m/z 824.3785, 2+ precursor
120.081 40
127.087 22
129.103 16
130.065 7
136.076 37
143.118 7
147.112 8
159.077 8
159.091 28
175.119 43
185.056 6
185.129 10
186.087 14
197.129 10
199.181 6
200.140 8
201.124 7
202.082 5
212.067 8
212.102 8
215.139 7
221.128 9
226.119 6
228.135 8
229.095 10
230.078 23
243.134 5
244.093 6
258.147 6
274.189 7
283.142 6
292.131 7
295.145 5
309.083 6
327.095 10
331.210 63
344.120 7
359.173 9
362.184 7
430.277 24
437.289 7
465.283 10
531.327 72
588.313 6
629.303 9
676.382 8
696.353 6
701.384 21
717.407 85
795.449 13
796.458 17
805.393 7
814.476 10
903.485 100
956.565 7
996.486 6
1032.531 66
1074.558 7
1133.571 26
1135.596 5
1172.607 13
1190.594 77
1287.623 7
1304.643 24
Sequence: DNNNGTEWWTVGVR (prob. 99%)
Formula: C71H102N22O24; Theoretical neutral mass: 1646.7437 Da; Mass error: -0.8 ppm; Order taken from the database: D1-N2
Fragment assignments:
159.077 → int(GT)
159.091 → imm. W
175.119 → y1
201.124 → int(TV)
202.082 → a2
212.067 → b2-H2O
229.095 → int(NN)
230.078 → b2
258.147 → int(TVG)
274.189 → y2
327.095 → b3-NH3
331.210 → y3
344.120 → b3
430.277 → y4
531.327 → y5
717.407 → y6
903.485 → y7
1032.531 → y8
1133.571 → y9
1190.594 → y10
1287.623 → y11-NH3
1304.643 → y11

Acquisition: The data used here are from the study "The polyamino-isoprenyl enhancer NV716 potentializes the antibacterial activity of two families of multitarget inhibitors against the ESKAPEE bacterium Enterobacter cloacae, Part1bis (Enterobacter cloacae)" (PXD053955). Taxonomy: Enterobacter cloacae. Sample details: strain: ATCC 23355; material: cell lysate; extract: streptavidin enrichment of click-labelled proteins. The proteins were cleaved with trypsin. Instrument = Q Exactive Plus. Charge deconvolution was applied to those fragments whose charge was readable.